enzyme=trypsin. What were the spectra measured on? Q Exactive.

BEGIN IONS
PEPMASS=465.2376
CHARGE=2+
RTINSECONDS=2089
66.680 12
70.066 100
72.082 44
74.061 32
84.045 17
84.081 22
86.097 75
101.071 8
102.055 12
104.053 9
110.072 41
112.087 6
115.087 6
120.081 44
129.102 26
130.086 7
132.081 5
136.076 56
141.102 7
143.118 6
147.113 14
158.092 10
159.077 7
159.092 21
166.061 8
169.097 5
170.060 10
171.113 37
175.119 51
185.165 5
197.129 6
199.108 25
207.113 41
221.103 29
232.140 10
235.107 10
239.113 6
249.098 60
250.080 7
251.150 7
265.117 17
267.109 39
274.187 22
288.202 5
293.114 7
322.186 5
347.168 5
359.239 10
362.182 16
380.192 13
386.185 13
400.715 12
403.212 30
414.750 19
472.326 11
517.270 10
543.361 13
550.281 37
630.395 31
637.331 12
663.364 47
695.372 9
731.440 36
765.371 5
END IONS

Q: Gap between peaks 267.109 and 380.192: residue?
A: Between the peaks lies a gap of 113.083, matching leucine or isoleucine (L/I), for which the residue mass is 113.084.

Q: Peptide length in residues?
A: The peptide is 7 residues long.

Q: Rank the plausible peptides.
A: EHLFPMR (secure)

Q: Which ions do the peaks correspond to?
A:
ion	m/z
y1	175.12
y3	403.21
y4	550.28
y5	663.36
y6++	400.72
b2	267.11
b3	380.19
y1-NH3	158.09
y3-NH3	386.19
b2-H2O	249.10
b3-H2O	362.18
a1	102.06
a2	239.11
internal-HL	251.15
immonium P	70.07
immonium E-H2O	84.05
immonium L/I	86.10
immonium M	104.05
immonium H	110.07
immonium R-NH3	112.09
immonium F	120.08

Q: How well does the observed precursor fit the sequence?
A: The theoretical value, m/z 465.2367, yields a relative error of +1.9 ppm.